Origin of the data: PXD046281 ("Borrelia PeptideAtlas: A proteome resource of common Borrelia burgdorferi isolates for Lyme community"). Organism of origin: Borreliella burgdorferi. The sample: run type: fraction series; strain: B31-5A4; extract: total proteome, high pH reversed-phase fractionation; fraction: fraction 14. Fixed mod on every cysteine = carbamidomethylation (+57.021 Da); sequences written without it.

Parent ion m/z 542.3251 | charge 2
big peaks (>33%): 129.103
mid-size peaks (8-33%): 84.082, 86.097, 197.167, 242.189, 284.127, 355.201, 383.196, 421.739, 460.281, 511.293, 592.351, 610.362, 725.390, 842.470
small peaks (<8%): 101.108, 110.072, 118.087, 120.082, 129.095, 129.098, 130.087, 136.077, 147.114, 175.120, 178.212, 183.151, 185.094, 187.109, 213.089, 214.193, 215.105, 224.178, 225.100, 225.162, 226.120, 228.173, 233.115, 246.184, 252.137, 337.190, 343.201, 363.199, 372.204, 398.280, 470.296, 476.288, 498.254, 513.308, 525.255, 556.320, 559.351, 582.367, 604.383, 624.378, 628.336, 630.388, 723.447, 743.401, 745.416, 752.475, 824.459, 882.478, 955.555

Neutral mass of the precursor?
The value is 1082.636 Da, the product of (m/z − 1.00728) and 2.

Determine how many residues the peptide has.
Length: 10 residues.

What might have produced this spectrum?
KLPN[Deamidated]IGLKEA, 0.98

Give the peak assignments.
immonium K-NH3 at 84.082, immonium L/I at 86.097, a(1) at 101.108, a(2) at 214.193, b(2)-H2O at 224.178, b(2)-NH3 at 225.162, b(2) at 242.189, PN[Deamidated]IG internal at 383.196, y(8)^2+ at 421.739, y(4) at 460.281, b(6) at 624.378, y(6) at 630.388, y(7) at 745.416, y(8)-H2O at 824.459, y(8) at 842.470, y(9) at 955.555

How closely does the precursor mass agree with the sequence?
Since the calculated m/z is 542.3241, the error works out to +1.9 ppm.

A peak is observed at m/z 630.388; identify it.
You are looking at y(6) at m/z 630.388, which corresponds to the last 6 residues (IGLKEA), charge 1+.

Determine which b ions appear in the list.
b2 and b6.